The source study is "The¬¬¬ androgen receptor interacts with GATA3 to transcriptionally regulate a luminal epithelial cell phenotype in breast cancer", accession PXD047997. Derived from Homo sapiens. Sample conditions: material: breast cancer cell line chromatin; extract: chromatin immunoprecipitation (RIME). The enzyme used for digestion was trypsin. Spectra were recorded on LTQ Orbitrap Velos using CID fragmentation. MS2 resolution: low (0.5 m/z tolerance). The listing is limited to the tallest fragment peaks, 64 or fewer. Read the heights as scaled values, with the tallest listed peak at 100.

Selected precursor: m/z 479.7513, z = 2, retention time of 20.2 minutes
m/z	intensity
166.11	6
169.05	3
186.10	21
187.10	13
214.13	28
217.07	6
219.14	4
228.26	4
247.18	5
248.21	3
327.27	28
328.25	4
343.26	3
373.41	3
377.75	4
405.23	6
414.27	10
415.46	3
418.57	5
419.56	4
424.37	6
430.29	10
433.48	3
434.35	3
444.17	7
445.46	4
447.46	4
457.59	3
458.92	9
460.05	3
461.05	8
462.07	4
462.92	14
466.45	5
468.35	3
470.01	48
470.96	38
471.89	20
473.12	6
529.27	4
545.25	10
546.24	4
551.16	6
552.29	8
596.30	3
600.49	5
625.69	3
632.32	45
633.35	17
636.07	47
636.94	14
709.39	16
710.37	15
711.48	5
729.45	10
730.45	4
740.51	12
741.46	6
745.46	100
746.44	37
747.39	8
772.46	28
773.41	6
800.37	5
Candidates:
- NVLSDSRPA | very strong, 99%
Mods: none
Chemical formula: C39H67N13O15
Calculated mass: 957.4880 Da
Mass error: +0.1 ppm
Source protein: Coronin-1B (CORO1B, Q9BR76)
Location: 410-418
Taxon: Homo sapiens
Observed mass: 957.488 Da
Specificity: one end was not made by the enzyme
Residues the ladder does not order: N1-V2, P8-A9
Peaks accounted for: 187.10: y2 +PA; 343.26: y3 +R; 430.29: y4 +S; 545.25: y5 +D; 632.32: y6 +S; 745.46: y7 +L; 214.13: b2 +NV; 327.27: b3 +L; 414.27: b4 +S; 529.27: b5 +D; 772.46: b7 +SR; 186.10: a2; 415.46: b4 isotope; 546.24: y5 isotope; 633.35: y6 isotope; 746.44: y7 isotope; 773.41: b7 isotope